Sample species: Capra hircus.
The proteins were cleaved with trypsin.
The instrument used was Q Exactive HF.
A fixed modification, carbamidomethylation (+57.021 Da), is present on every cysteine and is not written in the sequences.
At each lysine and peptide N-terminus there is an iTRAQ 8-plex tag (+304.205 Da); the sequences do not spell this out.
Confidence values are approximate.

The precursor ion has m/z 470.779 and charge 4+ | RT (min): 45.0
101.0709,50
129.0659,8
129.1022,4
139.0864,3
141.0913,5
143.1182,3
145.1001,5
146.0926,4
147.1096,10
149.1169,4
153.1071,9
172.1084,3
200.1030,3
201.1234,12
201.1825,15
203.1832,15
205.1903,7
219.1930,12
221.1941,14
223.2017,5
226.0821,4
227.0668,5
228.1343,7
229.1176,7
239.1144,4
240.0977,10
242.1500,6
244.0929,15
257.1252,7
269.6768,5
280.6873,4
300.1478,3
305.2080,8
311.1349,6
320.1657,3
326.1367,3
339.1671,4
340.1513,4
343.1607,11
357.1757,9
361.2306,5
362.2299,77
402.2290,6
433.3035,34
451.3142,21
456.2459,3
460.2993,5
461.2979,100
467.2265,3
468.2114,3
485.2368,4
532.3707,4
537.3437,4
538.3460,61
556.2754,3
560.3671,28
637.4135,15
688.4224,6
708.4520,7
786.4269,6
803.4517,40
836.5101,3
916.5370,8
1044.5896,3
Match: GVVQDLQQAVSK
Estimated probability: 99%
Not ruled out: none in contention
Share of listed intensity explained: 72%
Backbone bonds with an ion: 11 of 11
Measured neutral mass: 1879.087 Da
Assignments: 451.3142 is y1, 538.3460 is y2, 269.6768 is y2 2+, 637.4135 is y3, 708.4520 is y4, 836.5101 is y5, 362.2299 is b1, 461.2979 is b2, 560.3671 is b3, 688.4224 is b4, 803.4517 is b5, 916.5370 is b6, 1044.5896 is b7, 786.4269 is b5-NH3, 433.3035 is a2, 532.3707 is a3, 172.1084 is int(QA-CO), 200.1030 is int(QA), 201.1234 is int(DL-CO), 228.1343 is int(VQ), 229.1176 is int(DL), 242.1500 is int(LQ), 244.0929 is int(QD), 343.1607 is int(VQD), 357.1757 is int(QDL), 101.0709 is immonium Q, 305.2080 is whole tag